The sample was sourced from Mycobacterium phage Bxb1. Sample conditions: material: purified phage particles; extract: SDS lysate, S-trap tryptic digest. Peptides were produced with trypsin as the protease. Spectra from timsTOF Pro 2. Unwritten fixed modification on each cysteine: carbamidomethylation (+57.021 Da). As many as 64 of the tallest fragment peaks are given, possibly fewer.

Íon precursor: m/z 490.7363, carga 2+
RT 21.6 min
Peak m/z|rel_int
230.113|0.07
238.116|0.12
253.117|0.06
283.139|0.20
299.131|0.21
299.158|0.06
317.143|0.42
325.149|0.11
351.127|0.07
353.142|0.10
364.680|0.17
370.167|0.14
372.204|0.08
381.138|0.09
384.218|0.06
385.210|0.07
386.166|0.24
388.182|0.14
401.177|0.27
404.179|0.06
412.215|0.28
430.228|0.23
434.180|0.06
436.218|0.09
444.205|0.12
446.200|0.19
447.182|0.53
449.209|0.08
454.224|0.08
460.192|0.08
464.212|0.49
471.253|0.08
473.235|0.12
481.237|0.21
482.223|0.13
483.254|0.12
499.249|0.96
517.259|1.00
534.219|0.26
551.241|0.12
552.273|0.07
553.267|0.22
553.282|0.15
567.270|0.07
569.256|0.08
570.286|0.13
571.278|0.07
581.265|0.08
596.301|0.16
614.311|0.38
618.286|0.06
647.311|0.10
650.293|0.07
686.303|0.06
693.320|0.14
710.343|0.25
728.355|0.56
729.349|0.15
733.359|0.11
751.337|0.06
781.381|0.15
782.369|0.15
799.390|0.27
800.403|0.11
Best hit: TQSISPNAY
Estimated confidence: 99%
PTMs: none; Chemical formula: C42H65N11O16; Precursor mass error: -3.1 ppm; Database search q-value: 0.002; From protein: Major capsid protein (14, Q9B0A7); Position in protein: 149-157; Organism: Mycobacterium phage
Identified fragments: 517.259 b5 | 499.249 b5-H2O | 728.355 b7 | 447.182 y4-NH3 | 464.212 y4 | 317.143 b3 | 614.311 b6 | 412.215 b4-H2O | 799.390 b8 | 534.219 y5-NH3 | 710.343 b7-H2O | 430.228 b4 | 299.131 b3-H2O | 283.139 internal PNA | 446.200 y4-H2O | 596.301 b6-H2O | 782.369 b8-NH3 | 781.381 b8-H2O | 482.223 parent-NH3(2+) | 551.241 y5 | 230.113 b2 | 253.117 y2